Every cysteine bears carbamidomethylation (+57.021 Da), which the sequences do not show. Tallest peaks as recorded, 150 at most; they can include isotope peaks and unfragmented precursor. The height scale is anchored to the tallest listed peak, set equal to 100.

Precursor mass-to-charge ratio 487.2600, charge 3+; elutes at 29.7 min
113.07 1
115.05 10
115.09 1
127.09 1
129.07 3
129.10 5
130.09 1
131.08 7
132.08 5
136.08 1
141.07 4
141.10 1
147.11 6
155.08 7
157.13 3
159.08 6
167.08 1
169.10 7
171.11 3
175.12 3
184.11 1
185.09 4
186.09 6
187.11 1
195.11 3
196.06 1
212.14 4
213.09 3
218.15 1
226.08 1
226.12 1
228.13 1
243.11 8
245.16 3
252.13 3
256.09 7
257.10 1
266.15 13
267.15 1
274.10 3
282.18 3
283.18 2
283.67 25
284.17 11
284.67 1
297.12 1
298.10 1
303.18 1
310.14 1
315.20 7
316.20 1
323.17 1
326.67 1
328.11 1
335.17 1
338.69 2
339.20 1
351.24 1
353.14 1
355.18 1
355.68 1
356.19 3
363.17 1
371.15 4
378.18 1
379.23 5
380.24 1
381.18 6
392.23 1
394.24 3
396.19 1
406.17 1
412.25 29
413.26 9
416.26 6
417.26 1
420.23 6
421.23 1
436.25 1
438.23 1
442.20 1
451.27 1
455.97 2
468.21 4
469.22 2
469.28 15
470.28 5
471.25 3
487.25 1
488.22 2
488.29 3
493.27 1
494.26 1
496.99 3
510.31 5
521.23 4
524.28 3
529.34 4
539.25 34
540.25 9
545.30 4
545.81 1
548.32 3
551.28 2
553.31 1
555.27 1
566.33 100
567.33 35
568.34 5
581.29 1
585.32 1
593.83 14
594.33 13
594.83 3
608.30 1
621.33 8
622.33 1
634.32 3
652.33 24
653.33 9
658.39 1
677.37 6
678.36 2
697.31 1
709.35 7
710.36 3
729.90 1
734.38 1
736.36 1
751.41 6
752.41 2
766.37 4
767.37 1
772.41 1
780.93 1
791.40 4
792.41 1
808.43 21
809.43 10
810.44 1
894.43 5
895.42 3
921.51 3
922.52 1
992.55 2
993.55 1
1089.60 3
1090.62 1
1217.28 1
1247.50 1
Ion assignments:
internal GG: 115.05
internal PG-CO: 127.09
y1-H2O: 129.10
y1-NH3: 130.09
a2: 131.08
b2-H2O: 141.07
internal PA-CO: 141.10
y1: 147.11
internal PG: 155.08
b2: 159.08
internal PA: 169.10
internal IG: 171.11
internal DP-CO: 185.09
internal GQ: 186.09
internal PP: 195.11
internal DP: 213.09
y2: 218.15
internal QP: 226.12
internal IGG: 228.13
internal GGQ: 243.11
internal PGP: 252.13
b3-H2O: 256.09
b3-H2O isotope: 257.10
internal PPA: 266.15
internal PPA isotope: 267.15
b3: 274.10
internal PAI: 282.18
y6 2+: 283.67
y6 2+ isotope: 284.17
y6 2+ 2nd isotope: 284.67
internal DPP: 310.14
y3: 315.20
internal GPPA: 323.17
b4-H2O: 353.14
internal IGGQ: 356.19
b4: 371.15
internal PPAI: 379.23
internal PPAI isotope: 380.24
internal DPPA: 381.18
y4-H2O: 394.24
y4: 412.25
y4 isotope: 413.26
internal PGPPA: 420.23
internal PGPPA isotope: 421.23
internal PPAIG: 436.25
b5: 468.21
y5: 469.28
y5 isotope: 470.28
internal PPAIGG: 493.27
b6-H2O: 521.23
internal PAIGGQ: 524.28
b6: 539.25
b6 isotope: 540.25
y12 2+: 545.30
y12 2+ isotope: 545.81
y6: 566.33
y6 isotope: 567.33
y6 2nd isotope: 568.34
y13-NH3 2+: 585.32
y13 2+: 593.83
y13 2+ isotope: 594.33
y13 2+ 2nd isotope: 594.83
b7-H2O: 634.32
b7: 652.33
b7 isotope: 653.33
y7-NH3: 677.37
b8: 709.35
b8 isotope: 710.36
y8-NH3: 734.38
y8: 751.41
y8 isotope: 752.41
b9: 766.37
b9 isotope: 767.37
y9-NH3: 791.40
y9-NH3 isotope: 792.41
y9: 808.43
y9 isotope: 809.43
y9 2nd isotope: 810.44
b10: 894.43
b10 isotope: 895.42
y10: 921.51
y11: 992.55
y11 isotope: 993.55
y12: 1089.60
Possible peptides:
- ASDPPAIGGQPGPPAK [90%]
Modifications: none
Calculated mass: 1458.7467 Da
Error: +7.9 ppm
Matched intensity: 84%
Cleavages seen: 14 of 15
From protein: Protein Daple (CCDC88C, Q9P219)
Location: 1703-1718
Taxon: Homo sapiens
Neutral mass: 1458.758 Da

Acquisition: Sample species: Homo sapiens. Proteins were subjected to digestion with trypsin. Tandem mass spectra were obtained by HCD.